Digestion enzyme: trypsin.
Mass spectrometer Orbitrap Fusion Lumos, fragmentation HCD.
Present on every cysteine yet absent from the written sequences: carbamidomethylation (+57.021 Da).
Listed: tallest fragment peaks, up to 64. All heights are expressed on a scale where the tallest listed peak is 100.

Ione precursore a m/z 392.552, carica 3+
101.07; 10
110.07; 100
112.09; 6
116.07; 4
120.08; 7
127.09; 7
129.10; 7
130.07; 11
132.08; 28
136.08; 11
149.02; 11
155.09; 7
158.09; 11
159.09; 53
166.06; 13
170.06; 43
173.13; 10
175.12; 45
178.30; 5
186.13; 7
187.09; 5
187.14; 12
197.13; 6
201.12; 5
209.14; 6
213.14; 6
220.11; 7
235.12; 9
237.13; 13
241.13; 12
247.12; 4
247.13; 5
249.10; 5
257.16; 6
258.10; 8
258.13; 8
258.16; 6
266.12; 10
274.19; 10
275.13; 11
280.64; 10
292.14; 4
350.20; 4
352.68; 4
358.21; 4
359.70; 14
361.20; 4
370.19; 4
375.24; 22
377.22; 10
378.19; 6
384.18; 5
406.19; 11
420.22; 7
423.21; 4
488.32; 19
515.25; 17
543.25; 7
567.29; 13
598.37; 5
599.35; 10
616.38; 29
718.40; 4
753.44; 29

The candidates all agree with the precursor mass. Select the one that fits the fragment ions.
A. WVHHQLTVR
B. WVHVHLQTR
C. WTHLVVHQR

Final answer: A, WVHHQLTVR. b and y ions matched in the spectrum: 9 for A, 4 for B and 1 for C.

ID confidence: confident
Assignments: 110.07 [imm. H] | 159.09 [imm. W] | 175.12 [y(1)] | 616.38 [y(5)] | 753.44 [y(6)] | 375.24 [y(3)] | 488.32 [y(4)] | 237.13 [int. VH] | 275.13 [int. HH] | 158.09 [y(1)-17] | 280.64 [b(4)^2+] | 173.13 [int. TV-28] | 599.35 [y(5)-17] | 266.12 [int. HQ] | 101.07 [imm. Q] | 274.19 [y(2)] | 377.22 [y(6)^2+] | 209.14 [int. VH-28] | 257.16 [y(2)-17] | 258.16 [a(2)] | 112.09 [imm. R-17] | 201.12 [int. TV] | 247.13 [int. HH-28] | 598.37 [y(5)-18] | 423.21 [b(3)] | 358.21 [y(3)-17]